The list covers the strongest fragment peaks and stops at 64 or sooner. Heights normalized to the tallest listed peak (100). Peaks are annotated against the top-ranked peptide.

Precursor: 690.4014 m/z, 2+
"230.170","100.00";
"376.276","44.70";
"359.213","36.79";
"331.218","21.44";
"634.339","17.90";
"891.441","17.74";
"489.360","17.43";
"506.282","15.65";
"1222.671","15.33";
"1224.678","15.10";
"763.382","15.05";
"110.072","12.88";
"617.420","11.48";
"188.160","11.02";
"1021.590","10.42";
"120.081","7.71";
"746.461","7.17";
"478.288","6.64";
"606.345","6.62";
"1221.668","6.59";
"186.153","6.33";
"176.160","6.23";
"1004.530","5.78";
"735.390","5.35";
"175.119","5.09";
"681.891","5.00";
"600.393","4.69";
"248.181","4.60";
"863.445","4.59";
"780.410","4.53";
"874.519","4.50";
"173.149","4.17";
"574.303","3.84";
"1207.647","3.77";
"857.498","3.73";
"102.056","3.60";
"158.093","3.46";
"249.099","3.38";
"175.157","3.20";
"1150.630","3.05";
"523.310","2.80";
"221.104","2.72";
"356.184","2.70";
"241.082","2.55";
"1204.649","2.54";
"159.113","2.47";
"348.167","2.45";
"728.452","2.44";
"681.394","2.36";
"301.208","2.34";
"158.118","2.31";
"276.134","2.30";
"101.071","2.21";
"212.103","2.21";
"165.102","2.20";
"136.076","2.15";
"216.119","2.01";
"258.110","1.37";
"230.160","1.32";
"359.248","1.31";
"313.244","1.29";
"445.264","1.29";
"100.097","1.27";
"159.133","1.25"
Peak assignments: 101.071 (Q immonium), 102.056 (E immonium), 120.081 (F immonium), 230.170 (intact tag), 258.110 (QE internal), 276.134 (FQ internal), 331.218 (a1), 359.213 (b1), 359.248 (y1-17), 376.276 (y1), 478.288 (a2), 489.360 (y2), 506.282 (b2), 600.393 (y3-17), 606.345 (a3), 617.420 (y3), 634.339 (b3), 681.394 (precursor-18^2+), 681.891 (precursor-17^2+), 728.452 (y4-18), 735.390 (a4), 746.461 (y4), 763.382 (b4), 857.498 (y5-17), 863.445 (a5), 874.519 (y5), 891.441 (b5), 1004.530 (b6), 1021.590 (y6)
Suggested sequence: [+229.1629]-EFQEQLK[+229.1629], near certain
Mods: a TMT 6/10/11-plex tag on the N-terminus and a TMT 6/10/11-plex tag on K7
Chemical formula: C57[13C]8H104N12[15N]2O18
Calculated monoisotopic mass: 1378.7862 Da
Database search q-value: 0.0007
Species: Mus musculus

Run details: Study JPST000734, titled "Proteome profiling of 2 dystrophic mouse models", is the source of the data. The biological material was derived from Mus musculus. The sample: strain: C57BL/6 background; material: tibialis anterior muscle; health: mixed: healthy and Duchenne muscular dystrophy models; time: 80 weeks of age; multiplexed genotypes: wild type, mdx, mdx52 (3 mice each); fraction: IEF fraction 47. Digest: trypsin. Fragment spectra were generated by HCD and measured on Q Exactive.